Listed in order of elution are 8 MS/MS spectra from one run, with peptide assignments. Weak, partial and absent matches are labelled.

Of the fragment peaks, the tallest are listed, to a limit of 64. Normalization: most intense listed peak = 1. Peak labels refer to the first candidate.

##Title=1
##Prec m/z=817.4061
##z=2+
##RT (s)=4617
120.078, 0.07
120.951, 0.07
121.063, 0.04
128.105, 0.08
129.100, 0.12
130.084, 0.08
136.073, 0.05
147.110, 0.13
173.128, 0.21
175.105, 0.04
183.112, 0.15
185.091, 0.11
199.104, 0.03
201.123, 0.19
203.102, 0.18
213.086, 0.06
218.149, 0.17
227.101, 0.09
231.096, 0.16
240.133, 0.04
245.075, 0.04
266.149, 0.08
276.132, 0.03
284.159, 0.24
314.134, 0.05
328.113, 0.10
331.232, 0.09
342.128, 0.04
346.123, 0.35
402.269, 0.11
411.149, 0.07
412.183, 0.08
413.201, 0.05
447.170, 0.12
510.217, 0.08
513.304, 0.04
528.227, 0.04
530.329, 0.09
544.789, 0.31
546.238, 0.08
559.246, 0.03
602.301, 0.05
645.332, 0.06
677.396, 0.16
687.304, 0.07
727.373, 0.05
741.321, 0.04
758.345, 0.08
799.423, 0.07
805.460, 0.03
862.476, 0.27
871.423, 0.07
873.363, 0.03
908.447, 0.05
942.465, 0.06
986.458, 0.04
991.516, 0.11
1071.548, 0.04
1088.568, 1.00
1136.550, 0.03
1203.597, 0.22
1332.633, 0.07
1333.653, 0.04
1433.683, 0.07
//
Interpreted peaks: 147.110 [y1], 218.149 [y2], 331.232 [y3], 402.269 [y4], 530.329 [y5], 677.396 [y6], 805.460 [y7], 862.476 [y8], 991.516 [y9], 1088.568 [y10], 544.789 [y10 2+], 1203.597 [y11], 602.301 [y11 2+], 1332.633 [y12], 1433.683 [y13], 201.123 [b2], 546.238 [b5], 130.084 [y1-NH3], 513.304 [y5-NH3], 1071.548 [y10-NH3], 183.112 [b2-H2O], 284.159 [b3-H2O], 413.201 [b4-H2O], 528.227 [b5-H2O], 173.128 [a2], 175.105 [internal TT-CO], 185.091 [internal DP-CO], 203.102 [internal TT], 213.086 [internal DP], 227.101 [internal PE], 231.096 [internal TE], 245.075 [internal ED], 276.132 [internal QF], 328.113 [internal TED-H2O], 342.128 [internal EDP], 346.123 [internal TED], 412.183 [internal PEGQ], 447.170 [internal TTED], 559.246 [internal PEGQF], 687.304 [internal PEGQFQ], 120.078 [immonium F]
Best hit: VTTEDPEGQFQALAK (99%)

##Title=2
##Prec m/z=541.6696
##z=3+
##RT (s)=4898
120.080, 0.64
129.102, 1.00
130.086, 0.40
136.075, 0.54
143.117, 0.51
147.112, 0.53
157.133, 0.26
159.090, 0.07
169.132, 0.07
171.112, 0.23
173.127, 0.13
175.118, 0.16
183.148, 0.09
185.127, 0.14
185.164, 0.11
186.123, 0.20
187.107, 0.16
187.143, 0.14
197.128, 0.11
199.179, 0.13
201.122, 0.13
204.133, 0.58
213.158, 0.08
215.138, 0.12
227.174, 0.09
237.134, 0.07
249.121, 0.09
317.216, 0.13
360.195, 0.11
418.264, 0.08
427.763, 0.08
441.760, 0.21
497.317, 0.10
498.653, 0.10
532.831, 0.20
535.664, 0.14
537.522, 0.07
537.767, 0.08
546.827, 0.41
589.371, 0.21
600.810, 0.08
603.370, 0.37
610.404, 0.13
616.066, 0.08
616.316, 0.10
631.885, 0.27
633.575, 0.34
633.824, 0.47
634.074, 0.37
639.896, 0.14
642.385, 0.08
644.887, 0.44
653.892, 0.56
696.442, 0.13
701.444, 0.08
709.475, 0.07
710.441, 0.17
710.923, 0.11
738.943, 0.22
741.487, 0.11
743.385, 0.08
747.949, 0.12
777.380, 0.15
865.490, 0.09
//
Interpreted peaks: 147.112 [y1], 204.133 [y2], 317.216 [y3], 418.264 [y4], 741.487 [y7], 498.653 [y13 3+], 441.760 [b7 2+], 546.827 [b9 2+], 603.370 [b10 2+], 653.892 [b11 2+], 710.441 [b12 2+], 738.943 [b13 2+], 129.102 [y1-H2O], 130.086 [y1-NH3], 186.123 [y2-H2O], 187.107 [y2-NH3], 201.122 [y4-NH3 2+], 865.490 [b7-NH3], 644.887 [b11-H2O 2+], 215.138 [a2], 535.664 [precursor-H2O 3+]
Best hit: ELRRVVEPLITLGK (45%) / ELRRVVEPIITLGK (45%)
Leucine and isoleucine cannot be told apart here.

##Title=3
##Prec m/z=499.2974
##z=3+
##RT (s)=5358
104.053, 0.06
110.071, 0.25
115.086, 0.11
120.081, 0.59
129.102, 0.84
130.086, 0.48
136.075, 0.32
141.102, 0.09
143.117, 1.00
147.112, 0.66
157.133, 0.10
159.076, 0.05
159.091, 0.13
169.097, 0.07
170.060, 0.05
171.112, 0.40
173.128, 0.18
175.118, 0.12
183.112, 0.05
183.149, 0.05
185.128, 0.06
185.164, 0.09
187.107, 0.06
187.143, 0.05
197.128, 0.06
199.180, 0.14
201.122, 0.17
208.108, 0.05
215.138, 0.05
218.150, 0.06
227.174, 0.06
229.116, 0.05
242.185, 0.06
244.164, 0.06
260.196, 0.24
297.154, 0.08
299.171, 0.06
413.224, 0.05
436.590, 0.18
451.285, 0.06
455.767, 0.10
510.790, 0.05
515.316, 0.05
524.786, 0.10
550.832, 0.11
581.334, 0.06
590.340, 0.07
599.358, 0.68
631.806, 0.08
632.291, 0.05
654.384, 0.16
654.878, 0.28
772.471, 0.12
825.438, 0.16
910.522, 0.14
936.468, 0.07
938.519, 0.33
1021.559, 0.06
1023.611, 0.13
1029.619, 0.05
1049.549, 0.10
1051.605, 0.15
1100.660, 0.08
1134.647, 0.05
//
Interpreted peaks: 147.112 [y1], 260.196 [y2], 187.143 [y3 2+], 451.285 [y8 2+], 1029.619 [y9], 515.316 [y9 2+], 1100.660 [y10], 550.832 [y10 2+], 599.358 [y11 2+], 171.112 [b2], 299.171 [b3], 129.102 [y1-H2O], 130.086 [y1-NH3], 242.185 [y2-H2O], 654.878 [y12-NH3 2+], 1049.549 [b10-NH3], 524.786 [b10-H2O 2+], 143.117 [a2], 141.102 [internal PA-CO], 169.097 [internal PA], 199.180 [internal LL-CO], 227.174 [internal LL], 297.154 [internal QPA], 104.053 [immonium M]
Best hit: GLQPAQIRAMGLLK (99%)

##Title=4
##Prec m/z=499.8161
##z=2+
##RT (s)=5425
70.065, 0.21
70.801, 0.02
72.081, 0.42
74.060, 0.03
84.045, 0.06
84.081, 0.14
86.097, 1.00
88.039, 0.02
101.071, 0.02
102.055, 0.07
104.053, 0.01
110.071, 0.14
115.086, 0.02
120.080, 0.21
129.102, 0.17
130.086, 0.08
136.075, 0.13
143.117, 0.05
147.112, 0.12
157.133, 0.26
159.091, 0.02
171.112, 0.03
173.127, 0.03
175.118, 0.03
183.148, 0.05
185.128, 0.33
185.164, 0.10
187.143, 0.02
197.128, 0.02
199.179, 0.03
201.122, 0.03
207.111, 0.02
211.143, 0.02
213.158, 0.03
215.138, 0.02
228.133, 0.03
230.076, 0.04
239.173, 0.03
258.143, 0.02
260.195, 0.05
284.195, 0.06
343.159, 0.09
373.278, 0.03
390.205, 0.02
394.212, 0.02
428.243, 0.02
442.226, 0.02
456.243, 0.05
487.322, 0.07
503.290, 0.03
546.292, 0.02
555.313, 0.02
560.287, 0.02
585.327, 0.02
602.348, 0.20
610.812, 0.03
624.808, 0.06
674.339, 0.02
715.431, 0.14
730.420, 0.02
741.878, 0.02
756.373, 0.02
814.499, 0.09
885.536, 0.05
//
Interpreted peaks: 147.112 [y1], 260.195 [y2], 373.278 [y3], 487.322 [y4], 602.348 [y5], 715.431 [y6], 814.499 [y7], 885.536 [y8], 185.128 [b2], 284.195 [b3], 129.102 [y1-H2O], 130.086 [y1-NH3], 585.327 [y5-NH3], 157.133 [a2], 143.117 [internal AV-CO], 171.112 [internal AV], 185.164 [internal VI-CO], 213.158 [internal VI], 228.133 [internal NL], 230.076 [internal DN], 343.159 [internal IDN], 442.226 [internal VIDN], 456.243 [internal IDNL], 72.081 [immonium V], 84.081 [immonium K-NH3], 86.097 [immonium L/I], 88.039 [immonium D]
Best hit: LAVIDNLLK (99%)

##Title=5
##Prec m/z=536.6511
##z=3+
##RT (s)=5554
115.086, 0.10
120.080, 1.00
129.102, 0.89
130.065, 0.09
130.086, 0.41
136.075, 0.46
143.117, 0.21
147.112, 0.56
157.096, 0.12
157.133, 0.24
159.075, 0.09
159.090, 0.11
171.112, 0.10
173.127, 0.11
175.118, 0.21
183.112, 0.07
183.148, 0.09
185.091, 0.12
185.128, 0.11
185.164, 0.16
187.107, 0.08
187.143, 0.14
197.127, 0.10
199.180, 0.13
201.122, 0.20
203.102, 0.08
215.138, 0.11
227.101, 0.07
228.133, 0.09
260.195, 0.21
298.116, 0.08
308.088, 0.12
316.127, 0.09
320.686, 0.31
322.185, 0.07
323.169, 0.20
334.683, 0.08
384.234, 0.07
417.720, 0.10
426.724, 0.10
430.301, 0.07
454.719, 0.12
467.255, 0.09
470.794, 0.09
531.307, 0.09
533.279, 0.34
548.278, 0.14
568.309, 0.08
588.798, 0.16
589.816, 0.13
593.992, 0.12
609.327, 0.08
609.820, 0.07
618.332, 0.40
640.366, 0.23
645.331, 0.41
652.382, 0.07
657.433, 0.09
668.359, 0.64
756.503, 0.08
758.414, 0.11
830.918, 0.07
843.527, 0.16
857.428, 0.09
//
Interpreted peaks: 147.112 [y1], 260.195 [y2], 187.143 [y3 2+], 430.301 [y4], 657.433 [y6], 756.503 [y7], 843.527 [y8], 470.794 [y9 2+], 228.133 [b3], 384.234 [b4], 531.307 [b5], 668.359 [b6], 334.683 [b6 2+], 426.724 [b8 2+], 533.279 [b10 2+], 589.816 [b11 2+], 618.332 [b12 2+], 129.102 [y1-H2O], 130.086 [y1-NH3], 417.720 [b8-H2O 2+], 467.255 [b9-H2O 2+], 609.327 [b12-H2O 2+], 609.820 [b12-NH3 2+], 640.366 [a6], 143.117 [internal GL-CO], 157.096 [internal PS-CO], 171.112 [internal GL], 185.091 [internal PS], 187.107 [internal SV], 568.309 [internal PSVNLG], 120.080 [immonium F]
Best hit: GGLRFHPSVNLGIIK (99%)

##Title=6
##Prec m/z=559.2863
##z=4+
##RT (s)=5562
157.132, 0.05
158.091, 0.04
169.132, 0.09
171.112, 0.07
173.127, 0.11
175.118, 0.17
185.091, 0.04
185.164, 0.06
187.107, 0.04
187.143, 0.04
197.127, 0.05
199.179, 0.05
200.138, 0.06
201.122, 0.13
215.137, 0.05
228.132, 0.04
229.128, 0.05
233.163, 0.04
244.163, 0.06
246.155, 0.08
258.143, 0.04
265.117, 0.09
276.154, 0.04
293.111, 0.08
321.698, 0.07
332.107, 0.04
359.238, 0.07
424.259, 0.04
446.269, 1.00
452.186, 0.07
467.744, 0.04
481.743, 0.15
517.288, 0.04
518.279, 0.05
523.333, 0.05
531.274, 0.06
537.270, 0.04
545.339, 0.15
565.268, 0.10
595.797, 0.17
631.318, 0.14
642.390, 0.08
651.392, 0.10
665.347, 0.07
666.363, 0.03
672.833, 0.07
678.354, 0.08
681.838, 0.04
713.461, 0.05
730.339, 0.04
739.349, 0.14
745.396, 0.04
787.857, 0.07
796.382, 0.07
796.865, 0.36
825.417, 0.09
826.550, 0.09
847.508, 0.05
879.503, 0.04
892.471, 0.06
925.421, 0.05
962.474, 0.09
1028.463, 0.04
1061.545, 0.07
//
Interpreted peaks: 175.118 [y1], 246.155 [y2], 359.238 [y3], 446.269 [y4], 545.339 [y5], 642.390 [y6], 321.698 [y6 2+], 452.186 [b5], 565.268 [b6], 678.354 [b7], 825.417 [b8], 962.474 [b9], 481.743 [b9 2+], 1061.545 [b10], 531.274 [b10 2+], 595.797 [b11 2+], 631.318 [b12 2+], 681.838 [b13 2+], 739.349 [b14 2+], 796.865 [b15 2+], 158.091 [y1-NH3], 229.128 [y2-NH3], 672.833 [b13-H2O 2+], 787.857 [b15-H2O 2+], 537.270 [a6], 169.132 [internal PV-CO], 173.127 [internal SL-CO], 187.107 [internal VS], 197.127 [internal PV], 201.122 [internal SL], 332.107 [internal TDD]
Best hit: AGADHIIFHVEATDDPVSLAR (99%)

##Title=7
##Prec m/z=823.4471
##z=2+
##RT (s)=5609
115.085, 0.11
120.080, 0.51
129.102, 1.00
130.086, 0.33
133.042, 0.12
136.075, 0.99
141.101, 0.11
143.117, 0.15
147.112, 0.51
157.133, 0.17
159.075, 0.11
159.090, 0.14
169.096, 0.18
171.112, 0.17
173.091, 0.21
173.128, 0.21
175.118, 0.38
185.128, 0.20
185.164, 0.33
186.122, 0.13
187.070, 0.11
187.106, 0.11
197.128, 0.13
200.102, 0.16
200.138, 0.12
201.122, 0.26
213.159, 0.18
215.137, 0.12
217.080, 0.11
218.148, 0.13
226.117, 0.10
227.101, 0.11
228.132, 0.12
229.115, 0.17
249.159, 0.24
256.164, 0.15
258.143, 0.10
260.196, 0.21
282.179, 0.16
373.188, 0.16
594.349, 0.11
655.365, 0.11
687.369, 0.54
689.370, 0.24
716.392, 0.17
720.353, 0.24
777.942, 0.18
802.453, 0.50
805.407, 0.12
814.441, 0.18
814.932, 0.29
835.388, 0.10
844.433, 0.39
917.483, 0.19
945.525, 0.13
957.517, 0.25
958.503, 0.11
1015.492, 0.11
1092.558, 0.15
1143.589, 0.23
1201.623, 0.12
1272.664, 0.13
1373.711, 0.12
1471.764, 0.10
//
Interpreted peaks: 175.118 [y1], 689.370 [y6], 802.453 [y7], 917.483 [y8], 213.159 [b2], 373.188 [b3], 844.433 [b7], 957.517 [b8], 1201.623 [b10], 1272.664 [b11], 1471.764 [b13], 1143.589 [y10-NH3], 185.164 [a2], 814.441 [precursor-H2O 2+], 814.932 [precursor-NH3 2+], 120.080 [immonium F], 133.042 [immonium C(cam)]
Best hit: VLC[+57.0215]ISRDLPFAQAR (99%)

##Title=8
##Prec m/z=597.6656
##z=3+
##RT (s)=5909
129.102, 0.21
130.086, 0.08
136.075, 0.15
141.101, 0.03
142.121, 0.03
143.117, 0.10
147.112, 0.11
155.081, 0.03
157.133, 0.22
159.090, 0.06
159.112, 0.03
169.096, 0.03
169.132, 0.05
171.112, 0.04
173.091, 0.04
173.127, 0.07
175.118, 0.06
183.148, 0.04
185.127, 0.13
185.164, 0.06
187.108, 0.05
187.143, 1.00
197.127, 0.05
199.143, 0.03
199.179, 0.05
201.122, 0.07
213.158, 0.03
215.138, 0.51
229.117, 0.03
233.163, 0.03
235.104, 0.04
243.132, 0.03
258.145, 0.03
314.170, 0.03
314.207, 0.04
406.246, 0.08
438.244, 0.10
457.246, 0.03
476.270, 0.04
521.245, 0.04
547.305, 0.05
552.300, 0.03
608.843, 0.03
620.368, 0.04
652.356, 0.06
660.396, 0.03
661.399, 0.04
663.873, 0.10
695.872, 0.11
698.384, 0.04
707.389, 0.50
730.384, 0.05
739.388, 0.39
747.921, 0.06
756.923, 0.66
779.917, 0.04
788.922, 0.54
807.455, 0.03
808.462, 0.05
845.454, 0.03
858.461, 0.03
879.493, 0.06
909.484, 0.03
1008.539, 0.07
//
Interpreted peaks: 175.118 [y1], 521.245 [y5], 438.244 [y8 2+], 552.300 [y10 2+], 608.843 [y11 2+], 652.356 [y12 2+], 695.872 [y13 2+], 739.388 [y14 2+], 788.922 [y15 2+], 215.138 [b2], 314.207 [b3], 457.246 [y5-CH4SO], 858.461 [y8-NH3], 406.246 [y8-CH4SO 2+], 663.873 [y13-CH4SO 2+], 707.389 [y14-CH4SO 2+], 730.384 [y14-H2O 2+], 756.923 [y15-CH4SO 2+], 779.917 [y15-H2O 2+], 197.127 [b2-H2O], 698.384 [b14-NH3 2+], 187.143 [a2], 143.117 [internal VA-CO], 159.112 [internal VS-CO], 169.096 [internal VS-H2O], 171.112 [internal VA], 173.127 [internal SL-CO], 185.164 [internal LV-CO], 187.108 [internal VS], 199.143 [internal VV], 201.122 [internal SL], 213.158 [internal LV], 229.117 [internal ID]
Best hit: TLVSSSLIDRVVAAM[+15.9949]GR (99%)

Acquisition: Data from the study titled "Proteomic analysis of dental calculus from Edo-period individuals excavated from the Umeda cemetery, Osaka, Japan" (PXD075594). Palaeoproteomic analysis of dental calculus from premodern commoners buried in an urban cemetery, used to identify dietary proteins and assess the accessibility of food items. Calculus from each individual was extracted separately, and EDTA and pellet fractions were analysed by LC-MS/MS alongside bone collagen stable isotope analysis. Experimental condition: organism: Homo sapiens; material: dental calculus (archaeological). Protein digestion was performed with trypsin. Which instrument and fragmentation? Q Exactive Plus and HCD.